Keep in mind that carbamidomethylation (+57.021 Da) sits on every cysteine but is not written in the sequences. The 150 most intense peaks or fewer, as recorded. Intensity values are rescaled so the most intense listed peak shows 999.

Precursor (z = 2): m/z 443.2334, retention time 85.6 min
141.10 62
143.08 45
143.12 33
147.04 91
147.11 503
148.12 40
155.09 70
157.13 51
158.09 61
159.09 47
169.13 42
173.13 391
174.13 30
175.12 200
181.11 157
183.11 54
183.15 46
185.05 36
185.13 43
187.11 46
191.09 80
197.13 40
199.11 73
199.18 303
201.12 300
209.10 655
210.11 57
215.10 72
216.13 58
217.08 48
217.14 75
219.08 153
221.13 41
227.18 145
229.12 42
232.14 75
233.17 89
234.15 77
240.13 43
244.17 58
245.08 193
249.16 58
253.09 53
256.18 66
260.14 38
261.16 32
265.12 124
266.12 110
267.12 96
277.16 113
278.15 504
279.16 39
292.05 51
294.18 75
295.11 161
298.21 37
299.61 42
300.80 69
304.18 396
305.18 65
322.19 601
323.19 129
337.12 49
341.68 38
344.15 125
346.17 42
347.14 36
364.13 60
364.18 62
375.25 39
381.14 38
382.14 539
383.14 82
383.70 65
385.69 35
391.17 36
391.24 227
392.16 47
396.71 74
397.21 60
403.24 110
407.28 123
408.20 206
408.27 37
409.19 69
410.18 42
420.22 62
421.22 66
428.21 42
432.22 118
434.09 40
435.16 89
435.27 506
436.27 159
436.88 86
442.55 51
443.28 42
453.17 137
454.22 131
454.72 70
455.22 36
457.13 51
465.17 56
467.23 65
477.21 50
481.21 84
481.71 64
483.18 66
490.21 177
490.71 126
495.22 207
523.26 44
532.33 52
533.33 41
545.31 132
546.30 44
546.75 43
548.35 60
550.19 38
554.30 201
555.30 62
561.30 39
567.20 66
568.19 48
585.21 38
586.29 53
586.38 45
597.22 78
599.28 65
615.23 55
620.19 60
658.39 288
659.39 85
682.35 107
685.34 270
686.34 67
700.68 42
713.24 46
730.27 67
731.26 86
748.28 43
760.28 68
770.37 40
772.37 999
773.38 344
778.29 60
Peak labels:
147.11 → y1+
278.15 → y2+
391.24 → y3+
554.30 → y4+
685.34 → y5+
772.37 → y6+
201.12 → b2+
495.22 → b4+
260.14 → y2-H2O+
183.11 → b2-H2O+
477.21 → b4-H2O+
173.13 → a2+
467.23 → a4+
364.13 → int. SMY-H2O
382.14 → int. SMY
408.20 → int. MYL
148.12 → y1+ isotope
174.13 → a2+ isotope
279.16 → y2+ isotope
383.14 → int. SMY isotope
555.30 → y4+ isotope
686.34 → y5+ isotope
773.38 → y6+ isotope
First choice: ISMYLMK [0.99]
Share of listed intensity explained: 32%; Backbone bonds with an ion: 6 of 6; Taxon: Rattus norvegicus; Observed mass: 884.452 Da; Order not fixed by the main ion series: none

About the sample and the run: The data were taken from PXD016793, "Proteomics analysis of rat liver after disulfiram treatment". Sample source (organism): Rattus norvegicus. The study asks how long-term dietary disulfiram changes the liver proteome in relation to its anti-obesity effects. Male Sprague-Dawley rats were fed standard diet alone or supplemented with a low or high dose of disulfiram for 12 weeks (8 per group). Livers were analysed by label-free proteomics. Recorded for this sample: strain: Sprague-Dawley; material: liver; treatment: none (standard diet alone); dose: 0 mg/kg body weight; medium: standard diet; time: 12 weeks. The enzyme used for digestion was trypsin. The instrument was Q Exactive, and the fragmentation method was HCD.